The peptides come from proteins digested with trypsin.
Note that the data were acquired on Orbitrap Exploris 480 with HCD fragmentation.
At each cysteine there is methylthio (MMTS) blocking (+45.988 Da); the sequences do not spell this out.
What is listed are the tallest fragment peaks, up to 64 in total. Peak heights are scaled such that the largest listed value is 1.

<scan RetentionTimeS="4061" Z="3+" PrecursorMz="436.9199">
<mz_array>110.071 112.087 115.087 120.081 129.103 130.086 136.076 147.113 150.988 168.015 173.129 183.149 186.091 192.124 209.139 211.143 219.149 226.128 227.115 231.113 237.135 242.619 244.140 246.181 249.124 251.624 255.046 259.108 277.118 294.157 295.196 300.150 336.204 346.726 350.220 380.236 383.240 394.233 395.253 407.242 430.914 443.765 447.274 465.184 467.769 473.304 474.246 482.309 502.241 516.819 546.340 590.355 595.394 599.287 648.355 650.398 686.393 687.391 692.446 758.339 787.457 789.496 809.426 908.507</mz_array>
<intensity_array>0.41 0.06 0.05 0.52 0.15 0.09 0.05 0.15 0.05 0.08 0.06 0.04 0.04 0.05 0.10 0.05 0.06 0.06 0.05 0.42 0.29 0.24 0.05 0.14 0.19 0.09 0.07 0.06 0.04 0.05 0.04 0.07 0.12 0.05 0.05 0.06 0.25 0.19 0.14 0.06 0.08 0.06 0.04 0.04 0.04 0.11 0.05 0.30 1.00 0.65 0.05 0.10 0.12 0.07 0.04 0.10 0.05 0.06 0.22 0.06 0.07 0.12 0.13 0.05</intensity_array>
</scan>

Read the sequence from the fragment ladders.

The uncharged mass of the precursor at m/z 436.9199 (3+) is 1307.738 Da.

The y series is read from the C-terminus and starts from water plus a proton (19.018):
y1 147.113: +128.095 = K
y2 246.181: +99.068 = V
y3 383.240: +137.059 = H
y4 482.309: +99.069 = V
y5 595.394: +113.085 = L/I
y6 692.446: +97.052 = P
y7 789.496: +97.050 = P
End of the y ladder to MH+: 519.25 = a gap, left open

Together the steps give {519.25}PPLVHVK, with each open stretch written as its mass. I and L are not distinguished.

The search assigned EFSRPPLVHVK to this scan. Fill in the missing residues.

519.25: EFSR, 519.244 by calculation
The peptide's calculated mass is 1307.735 Da.

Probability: 99%
Peak labels: 110.071 imm H; 112.087 imm R-NH3; 120.081 imm F; 129.103 y1-H2O; 130.086 y1-NH3; 147.113 y1; 183.149 int(PL-CO); 192.124 y3 2+; 209.139 int(VH-CO); 211.143 int(PL); 226.128 int(SR-H2O); 237.135 int(VH); 244.140 int(SR); 246.181 y2; 249.124 a2; 251.624 b4-H2O 2+; 259.108 b2-H2O; 277.118 b2; 300.150 b5-H2O 2+; 336.204 int(VHV); 346.726 y6 2+; 350.220 int(LVH); 383.240 y3; 395.253 y7 2+; 430.914 precursor-H2O 3+; 447.274 int(PLVH); 473.304 y8 2+; 482.309 y4; 502.241 b4-H2O; 516.819 y9 2+; 546.340 int(PLVHV); 590.355 y10 2+; 595.394 y5; 692.446 y6; 789.496 y7; 809.426 b7-H2O; 908.507 b8-H2O